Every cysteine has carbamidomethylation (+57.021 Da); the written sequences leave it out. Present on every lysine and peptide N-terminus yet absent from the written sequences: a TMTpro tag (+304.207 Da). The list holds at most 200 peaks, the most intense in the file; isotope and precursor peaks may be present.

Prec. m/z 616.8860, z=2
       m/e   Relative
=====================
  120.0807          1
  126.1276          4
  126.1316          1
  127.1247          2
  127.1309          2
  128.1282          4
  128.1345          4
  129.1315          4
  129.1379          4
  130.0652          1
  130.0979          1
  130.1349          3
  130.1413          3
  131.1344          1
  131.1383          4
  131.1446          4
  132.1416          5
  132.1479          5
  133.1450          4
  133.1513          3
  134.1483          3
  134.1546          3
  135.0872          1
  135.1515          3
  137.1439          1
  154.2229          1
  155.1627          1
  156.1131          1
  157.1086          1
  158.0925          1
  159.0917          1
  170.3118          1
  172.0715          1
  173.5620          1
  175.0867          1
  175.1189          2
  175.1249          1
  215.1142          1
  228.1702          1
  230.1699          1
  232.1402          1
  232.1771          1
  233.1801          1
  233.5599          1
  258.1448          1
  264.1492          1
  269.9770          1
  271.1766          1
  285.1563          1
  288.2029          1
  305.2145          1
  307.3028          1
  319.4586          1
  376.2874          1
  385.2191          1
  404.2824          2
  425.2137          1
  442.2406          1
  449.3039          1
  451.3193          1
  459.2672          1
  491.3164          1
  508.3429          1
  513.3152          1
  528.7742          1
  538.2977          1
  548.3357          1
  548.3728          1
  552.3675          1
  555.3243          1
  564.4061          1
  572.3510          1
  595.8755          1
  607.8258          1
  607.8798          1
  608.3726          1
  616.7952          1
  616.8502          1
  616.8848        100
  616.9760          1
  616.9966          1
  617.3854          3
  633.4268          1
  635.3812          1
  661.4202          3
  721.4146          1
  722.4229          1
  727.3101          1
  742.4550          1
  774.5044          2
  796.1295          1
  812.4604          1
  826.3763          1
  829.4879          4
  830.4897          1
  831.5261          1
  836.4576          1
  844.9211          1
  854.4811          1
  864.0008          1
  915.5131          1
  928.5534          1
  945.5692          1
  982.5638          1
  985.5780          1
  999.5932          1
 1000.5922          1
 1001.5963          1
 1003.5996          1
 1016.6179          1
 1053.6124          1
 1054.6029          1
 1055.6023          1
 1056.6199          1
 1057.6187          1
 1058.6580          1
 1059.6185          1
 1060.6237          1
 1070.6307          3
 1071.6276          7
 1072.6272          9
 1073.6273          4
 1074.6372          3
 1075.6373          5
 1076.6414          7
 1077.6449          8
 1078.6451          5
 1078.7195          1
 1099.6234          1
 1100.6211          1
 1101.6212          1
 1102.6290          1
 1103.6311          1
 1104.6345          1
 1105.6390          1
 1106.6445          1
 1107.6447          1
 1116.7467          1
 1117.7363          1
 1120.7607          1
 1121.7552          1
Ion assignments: 126.1276 -> reporter ion, 126.1316 -> reporter ion, 127.1247 -> reporter ion, 127.1309 -> reporter ion, 128.1282 -> reporter ion, 128.1345 -> reporter ion, 129.1315 -> reporter ion, 129.1379 -> reporter ion, 130.1349 -> reporter ion, 130.1413 -> reporter ion, 131.1344 -> reporter ion, 131.1383 -> reporter ion, 131.1446 -> reporter ion, 132.1416 -> reporter ion, 132.1479 -> reporter ion, 133.1450 -> reporter ion, 133.1513 -> reporter ion, 134.1483 -> reporter ion, 134.1546 -> reporter ion, 135.1515 -> reporter ion, 157.1086 -> y1-H2O, 158.0925 -> y1-NH3, 175.1189 -> y1, 258.1448 -> internal SGI, 271.1766 -> y2-NH3, 285.1563 -> internal IGN, 288.2029 -> y2, 305.2145 -> cleaved tag, 376.2874 -> a1, 385.2191 -> y3-NH3, 404.2824 -> b1, 442.2406 -> y4-NH3, 459.2672 -> y4, 491.3164 -> b2, 548.3357 -> b3, 555.3243 -> y5-NH3, 572.3510 -> y5, 607.8798 -> parent-H2O^2, 608.3726 -> parent-NH3^2, 616.8848 -> parent^2, 617.3854 -> parent^2 isotope, 633.4268 -> a4, 661.4202 -> b4, 742.4550 -> y7, 774.5044 -> b5, 812.4604 -> y8-NH3, 829.4879 -> y8, 830.4897 -> y8 isotope, 831.5261 -> b6, 945.5692 -> b7, 1058.6580 -> b8
Putative peptide: VSGIIGNLR
Match confidence: 0.99
Other possibilities: none in contention
PTMs: only the fixed ones; Monoisotopic mass: 1231.7573 Da; Explained intensity: 72%; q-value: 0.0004; From protein: Synaptosomal-associated protein 25 (Snap25, P60879); Location: 153-161; Precursor neutral mass: 1231.757 Da; Residues whose order the peaks leave open: none

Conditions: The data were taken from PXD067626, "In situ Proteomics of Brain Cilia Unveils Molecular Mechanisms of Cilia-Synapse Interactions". The biological material was derived from Mus musculus. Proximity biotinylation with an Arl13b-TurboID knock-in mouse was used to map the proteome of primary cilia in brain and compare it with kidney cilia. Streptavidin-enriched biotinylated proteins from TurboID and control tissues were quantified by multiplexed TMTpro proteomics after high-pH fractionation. The sample: extract: streptavidin-enriched biotinylated proteins; fraction: fraction 10. Proteins were cut into peptides with trypsin. Note that fragmentation was by HCD.